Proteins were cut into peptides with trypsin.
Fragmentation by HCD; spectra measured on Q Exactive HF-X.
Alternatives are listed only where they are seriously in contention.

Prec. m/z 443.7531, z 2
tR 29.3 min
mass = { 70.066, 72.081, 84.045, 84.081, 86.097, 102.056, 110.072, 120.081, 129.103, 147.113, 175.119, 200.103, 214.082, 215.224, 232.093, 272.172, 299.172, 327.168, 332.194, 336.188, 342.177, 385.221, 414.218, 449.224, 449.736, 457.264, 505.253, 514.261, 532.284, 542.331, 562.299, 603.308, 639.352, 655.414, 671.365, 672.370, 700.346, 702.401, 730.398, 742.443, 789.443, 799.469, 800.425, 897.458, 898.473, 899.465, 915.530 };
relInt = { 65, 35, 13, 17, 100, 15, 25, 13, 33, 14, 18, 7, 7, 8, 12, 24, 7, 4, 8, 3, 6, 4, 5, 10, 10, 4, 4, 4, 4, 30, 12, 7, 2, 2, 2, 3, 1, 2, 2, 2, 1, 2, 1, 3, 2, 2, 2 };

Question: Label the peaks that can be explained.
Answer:
| m/z | ion |
|---|---|
| 86.097 | imm L/I |
| 70.066 | imm P |
| 129.103 | y1-H2O |
| 542.331 | y5 |
| 84.081 | imm K-NH3 |
| 147.113 | y1 |
| 84.045 | imm Q-NH3 |
| 232.093 | b3 |
| 332.194 | y3 |
| 214.082 | b3-H2O |
| 299.172 | internal LGQ |
| 327.168 | b4-H2O |
| 742.443 | y7 |
| 655.414 | y6 |
| 799.469 | y8 |

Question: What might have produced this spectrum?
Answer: SGSLPLGQK (confidence 99%)
Probable co-eluting peptide: RLDEWVDKNR/3 at m/z 444.23, with y1 175.119, b3 385.221, b4 514.261, y4 532.284, b5 700.346